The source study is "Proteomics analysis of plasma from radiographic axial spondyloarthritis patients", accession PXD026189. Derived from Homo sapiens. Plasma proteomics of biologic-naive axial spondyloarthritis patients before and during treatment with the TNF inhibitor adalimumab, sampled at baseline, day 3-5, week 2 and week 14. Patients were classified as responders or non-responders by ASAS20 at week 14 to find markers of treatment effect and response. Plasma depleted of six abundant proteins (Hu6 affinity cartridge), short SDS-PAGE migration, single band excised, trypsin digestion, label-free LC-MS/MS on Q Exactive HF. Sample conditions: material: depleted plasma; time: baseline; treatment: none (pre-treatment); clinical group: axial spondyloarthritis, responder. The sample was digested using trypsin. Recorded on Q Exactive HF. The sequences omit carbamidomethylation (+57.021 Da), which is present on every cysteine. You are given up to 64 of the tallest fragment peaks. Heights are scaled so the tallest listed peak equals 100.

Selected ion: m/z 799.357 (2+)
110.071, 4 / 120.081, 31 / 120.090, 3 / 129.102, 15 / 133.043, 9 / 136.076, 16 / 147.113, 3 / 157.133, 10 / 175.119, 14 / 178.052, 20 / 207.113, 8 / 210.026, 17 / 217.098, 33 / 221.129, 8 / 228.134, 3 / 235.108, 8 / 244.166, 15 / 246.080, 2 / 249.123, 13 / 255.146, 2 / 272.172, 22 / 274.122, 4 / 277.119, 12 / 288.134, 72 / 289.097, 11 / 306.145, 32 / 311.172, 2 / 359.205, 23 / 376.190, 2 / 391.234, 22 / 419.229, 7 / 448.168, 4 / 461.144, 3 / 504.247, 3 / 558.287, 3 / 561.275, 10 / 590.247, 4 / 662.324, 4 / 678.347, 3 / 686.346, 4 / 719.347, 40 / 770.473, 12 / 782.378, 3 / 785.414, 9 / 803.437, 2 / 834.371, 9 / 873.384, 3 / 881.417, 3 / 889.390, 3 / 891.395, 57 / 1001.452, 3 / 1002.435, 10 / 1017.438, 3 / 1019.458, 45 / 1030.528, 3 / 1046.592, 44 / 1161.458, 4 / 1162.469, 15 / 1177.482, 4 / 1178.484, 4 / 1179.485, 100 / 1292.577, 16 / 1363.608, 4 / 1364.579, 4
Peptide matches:
1) FSAICQGDGTW[+15.9949]SPR [90%]
Elemental formula: C68H100N20O23S | Calculated monoisotopic mass: 1596.6991 Da | Intensity explained: 71% | Protein: C4b-binding protein alpha chain (C4BPA, P04003) | Position in protein: 405-418 | Observed mass: 1596.699 Da
Peak labels: [(120.08, "immonium F"), (133.04, "immonium C(cam)"), (175.12, "y1"), (207.11, "a2"), (217.10, "b2-18"), (235.11, "b2"), (255.15, "y2-17"), (272.17, "y2"), (274.12, "IC internal"), (288.13, "b3-18"), (289.10, "CQ internal"), (306.15, "b3"), (359.21, "y3"), (391.23, "a4"), (419.23, "b4"), (461.14, "CQGD internal"), (561.28, "y4"), (590.25, "y10^2"), (662.32, "y5"), (719.35, "y6"), (834.37, "y7"), (873.38, "y8-18"), (891.40, "y8"), (1001.45, "y9-18"), (1002.44, "y9-17"), (1019.46, "y9"), (1162.47, "y10-17"), (1179.49, "y10"), (1292.58, "y11"), (1363.61, "y12")]